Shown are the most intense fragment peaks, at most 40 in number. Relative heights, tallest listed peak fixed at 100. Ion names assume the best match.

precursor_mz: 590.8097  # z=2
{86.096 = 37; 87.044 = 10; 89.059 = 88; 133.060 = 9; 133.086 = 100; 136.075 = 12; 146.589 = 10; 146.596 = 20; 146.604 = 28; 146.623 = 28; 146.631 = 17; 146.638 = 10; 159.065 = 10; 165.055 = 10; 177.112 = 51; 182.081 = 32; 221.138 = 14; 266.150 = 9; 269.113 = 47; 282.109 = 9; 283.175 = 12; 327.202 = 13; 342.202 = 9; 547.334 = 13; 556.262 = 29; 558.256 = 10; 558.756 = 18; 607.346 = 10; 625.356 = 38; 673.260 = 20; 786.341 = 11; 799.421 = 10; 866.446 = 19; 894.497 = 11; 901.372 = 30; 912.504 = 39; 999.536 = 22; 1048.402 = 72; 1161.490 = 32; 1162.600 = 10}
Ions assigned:
182.081 → y1 +Y
269.113 → y2 +S
556.262 → y5 +SSI
342.202 → b3 +LLD
625.356 → b6 +PSV
799.421 → b8 +SS
912.504 → b9 +I
999.536 → b10 +S
607.346 → b6-18
894.497 → b9-18
86.096 → imm L/I
136.075 → imm Y
Candidate: LLDPSVSSISY
How sure: 99%
Also possible: n/a
Chemical formula: C53H85N11O19 | Calculated mass: 1179.6023 Da | Matched intensity: 30% | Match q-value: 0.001 | Neutral mass: 1179.605 Da

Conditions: Source species: Homo sapiens. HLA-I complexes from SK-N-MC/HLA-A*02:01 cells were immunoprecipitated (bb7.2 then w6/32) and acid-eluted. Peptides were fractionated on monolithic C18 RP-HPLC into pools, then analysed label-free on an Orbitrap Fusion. Recorded for this sample: run type: fraction series; strain: SK-N-MC expressing HLA-A*02:01; material: cells; health: Ewing sarcoma; treatment: untreated; extract: HLA class I peptides (bb7.2 immunoprecipitation); fraction: 1. Note that the peptides were measured with no protease digestion. Instrument | Orbitrap Fusion.